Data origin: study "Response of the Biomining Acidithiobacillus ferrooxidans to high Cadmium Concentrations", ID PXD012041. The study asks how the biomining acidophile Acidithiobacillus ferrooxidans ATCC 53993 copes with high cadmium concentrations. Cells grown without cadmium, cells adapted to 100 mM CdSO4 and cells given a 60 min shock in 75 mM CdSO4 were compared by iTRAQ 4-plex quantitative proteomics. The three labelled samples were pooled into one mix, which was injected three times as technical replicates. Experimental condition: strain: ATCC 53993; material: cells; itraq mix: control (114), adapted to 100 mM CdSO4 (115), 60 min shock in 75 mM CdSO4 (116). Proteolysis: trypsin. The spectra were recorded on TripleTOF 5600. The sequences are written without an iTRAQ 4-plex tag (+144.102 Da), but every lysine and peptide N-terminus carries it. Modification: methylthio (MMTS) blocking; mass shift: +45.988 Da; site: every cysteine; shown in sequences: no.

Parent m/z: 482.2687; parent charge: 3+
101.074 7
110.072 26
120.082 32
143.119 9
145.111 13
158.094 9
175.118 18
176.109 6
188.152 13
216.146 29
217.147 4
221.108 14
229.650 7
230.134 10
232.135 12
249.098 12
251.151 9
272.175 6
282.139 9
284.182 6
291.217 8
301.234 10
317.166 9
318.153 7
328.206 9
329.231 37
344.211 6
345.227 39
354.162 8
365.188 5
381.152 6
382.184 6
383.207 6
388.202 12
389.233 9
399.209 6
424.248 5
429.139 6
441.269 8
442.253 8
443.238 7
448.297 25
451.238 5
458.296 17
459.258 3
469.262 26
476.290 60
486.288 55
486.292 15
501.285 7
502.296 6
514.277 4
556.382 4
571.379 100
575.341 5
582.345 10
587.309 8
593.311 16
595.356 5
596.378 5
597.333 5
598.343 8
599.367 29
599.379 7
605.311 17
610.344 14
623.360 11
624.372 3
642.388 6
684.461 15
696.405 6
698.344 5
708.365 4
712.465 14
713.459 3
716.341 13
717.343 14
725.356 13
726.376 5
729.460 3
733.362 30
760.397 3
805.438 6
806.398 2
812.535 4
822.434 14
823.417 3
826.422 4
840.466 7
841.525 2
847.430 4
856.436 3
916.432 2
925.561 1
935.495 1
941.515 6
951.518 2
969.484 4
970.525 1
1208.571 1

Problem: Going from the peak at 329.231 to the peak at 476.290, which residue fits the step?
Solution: The observed gap, 147.059, agrees with the residue mass of phenylalanine (F), 147.068.

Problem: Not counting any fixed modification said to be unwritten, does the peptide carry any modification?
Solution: No, there is none to report.

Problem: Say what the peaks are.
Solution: y1 +R 175.118; y3 +LG 345.227; y5 +QH 610.344; y6 +D 725.356; y7 +P 822.434; y8 +F 969.484; b1 +A 216.146; b2 +L 329.231; b3 +F 476.290; b4 +F 623.360; y1-NH3 158.094; y5-NH3 593.311; b3-H2O 458.296; a1 188.152; a2 301.234; a3 448.297; internal DQH 381.152; Imm-H 110.072; Imm-F 120.082

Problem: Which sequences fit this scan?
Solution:
#1 ALFFPDQHLGR - 0.99